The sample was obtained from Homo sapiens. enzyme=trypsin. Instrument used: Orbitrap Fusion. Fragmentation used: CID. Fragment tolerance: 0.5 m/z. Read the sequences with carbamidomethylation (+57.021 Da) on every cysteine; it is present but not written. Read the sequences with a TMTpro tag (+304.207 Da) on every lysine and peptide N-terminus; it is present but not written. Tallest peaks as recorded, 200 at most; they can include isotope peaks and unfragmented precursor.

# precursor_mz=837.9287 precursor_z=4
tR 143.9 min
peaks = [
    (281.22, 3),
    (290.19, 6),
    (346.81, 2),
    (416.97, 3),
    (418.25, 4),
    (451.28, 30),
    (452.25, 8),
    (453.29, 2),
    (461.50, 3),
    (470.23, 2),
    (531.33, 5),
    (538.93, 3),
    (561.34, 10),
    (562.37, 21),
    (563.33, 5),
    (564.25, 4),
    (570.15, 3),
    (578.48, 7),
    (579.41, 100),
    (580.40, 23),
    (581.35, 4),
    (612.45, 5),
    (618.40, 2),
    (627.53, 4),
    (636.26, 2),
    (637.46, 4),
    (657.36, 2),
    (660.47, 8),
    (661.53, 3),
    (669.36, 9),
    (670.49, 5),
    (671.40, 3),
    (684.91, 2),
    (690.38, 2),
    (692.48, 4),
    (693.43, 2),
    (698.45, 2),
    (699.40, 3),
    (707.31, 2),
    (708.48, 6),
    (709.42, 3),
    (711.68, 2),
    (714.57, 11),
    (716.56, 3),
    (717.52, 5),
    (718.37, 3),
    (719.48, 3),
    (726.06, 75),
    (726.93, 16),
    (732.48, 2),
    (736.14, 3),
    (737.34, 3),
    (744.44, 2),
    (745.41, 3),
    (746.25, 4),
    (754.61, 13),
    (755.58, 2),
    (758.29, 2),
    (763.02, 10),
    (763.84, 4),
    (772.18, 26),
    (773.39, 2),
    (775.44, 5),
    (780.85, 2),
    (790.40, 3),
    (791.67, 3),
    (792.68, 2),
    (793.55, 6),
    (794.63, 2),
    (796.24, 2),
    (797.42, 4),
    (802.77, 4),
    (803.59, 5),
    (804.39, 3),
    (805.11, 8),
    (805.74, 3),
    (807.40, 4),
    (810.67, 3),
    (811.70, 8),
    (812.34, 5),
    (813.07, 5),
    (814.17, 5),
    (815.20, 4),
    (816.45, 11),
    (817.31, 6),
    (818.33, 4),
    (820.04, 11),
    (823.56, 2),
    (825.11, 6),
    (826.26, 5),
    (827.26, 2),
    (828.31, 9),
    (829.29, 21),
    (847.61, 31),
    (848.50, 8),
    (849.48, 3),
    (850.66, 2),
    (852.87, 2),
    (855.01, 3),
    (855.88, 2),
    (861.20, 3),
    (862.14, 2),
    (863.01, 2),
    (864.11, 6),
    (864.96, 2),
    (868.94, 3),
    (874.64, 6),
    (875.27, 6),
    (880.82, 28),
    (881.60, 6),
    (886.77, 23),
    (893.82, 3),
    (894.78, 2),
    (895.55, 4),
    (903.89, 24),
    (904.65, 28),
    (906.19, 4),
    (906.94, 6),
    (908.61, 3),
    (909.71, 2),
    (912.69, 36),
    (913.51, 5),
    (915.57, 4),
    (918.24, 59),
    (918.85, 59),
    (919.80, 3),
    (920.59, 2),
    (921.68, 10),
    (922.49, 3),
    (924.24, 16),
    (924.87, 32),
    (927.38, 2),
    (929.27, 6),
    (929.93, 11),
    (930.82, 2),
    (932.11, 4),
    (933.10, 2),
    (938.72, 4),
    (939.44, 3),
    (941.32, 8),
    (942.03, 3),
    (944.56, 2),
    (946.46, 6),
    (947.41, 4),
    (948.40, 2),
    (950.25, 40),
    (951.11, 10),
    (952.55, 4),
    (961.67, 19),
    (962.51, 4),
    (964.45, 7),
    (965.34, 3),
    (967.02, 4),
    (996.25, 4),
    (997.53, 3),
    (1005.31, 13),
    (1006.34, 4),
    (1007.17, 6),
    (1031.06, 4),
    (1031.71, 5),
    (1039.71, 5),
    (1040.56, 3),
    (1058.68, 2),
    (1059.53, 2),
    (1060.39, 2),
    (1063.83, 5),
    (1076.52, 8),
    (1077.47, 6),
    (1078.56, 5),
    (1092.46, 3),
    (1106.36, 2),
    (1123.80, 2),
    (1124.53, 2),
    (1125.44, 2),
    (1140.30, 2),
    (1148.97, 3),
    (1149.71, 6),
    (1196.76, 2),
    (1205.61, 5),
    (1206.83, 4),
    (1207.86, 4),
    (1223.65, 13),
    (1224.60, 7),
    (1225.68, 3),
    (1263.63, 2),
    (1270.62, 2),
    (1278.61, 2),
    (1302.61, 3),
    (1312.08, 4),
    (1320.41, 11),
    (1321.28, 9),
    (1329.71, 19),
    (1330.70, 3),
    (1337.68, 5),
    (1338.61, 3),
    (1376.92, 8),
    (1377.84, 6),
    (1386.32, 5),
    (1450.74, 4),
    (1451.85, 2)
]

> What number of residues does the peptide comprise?
Residues: 25.

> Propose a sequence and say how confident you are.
{"LLEDGEDFNLGDALDSSNSMQTIQK": 0.99}

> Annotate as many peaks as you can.
mz,ion
579.41,y2
726.06,b10²⁺
950.25,y15²⁺
912.69,y14-H2O²⁺
847.61,b13²⁺
451.28,y1
772.18,y11²⁺
903.89,b14²⁺
580.40,y2+i
562.37,y2-NH3
961.67,b15²⁺ or b6
1005.31,b16²⁺
1223.65,b8
754.61,b11²⁺
714.57,y10²⁺
1320.41,b22-H2O²⁺
921.68,y5 or y14²⁺
561.34,y2-H2O
828.31,y12²⁺
669.36,b9²⁺
452.25,y1+i
1076.52,b7
660.47,b3
1224.60,b8+i
793.55,y4
1077.47,b7+i
563.33,y2-NH3+i
1337.68,b9
531.33,b2
692.48,y3
418.25,b1
1450.74,b10
1338.61,b9+i
661.53,b3+i
794.63,y4+i
693.43,y3+i
1451.85,b10+i

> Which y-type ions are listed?
y1, y2, y3, y4, y10, y11, y12 and y15.

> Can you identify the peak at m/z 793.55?
m/z 793.55 is labelled y4, which refers to the last 4 residues (TIQK), charge 1+.

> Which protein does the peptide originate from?
Keratin, type I cytoskeletal 18 (KRT18, P05783), residues 383 to 407.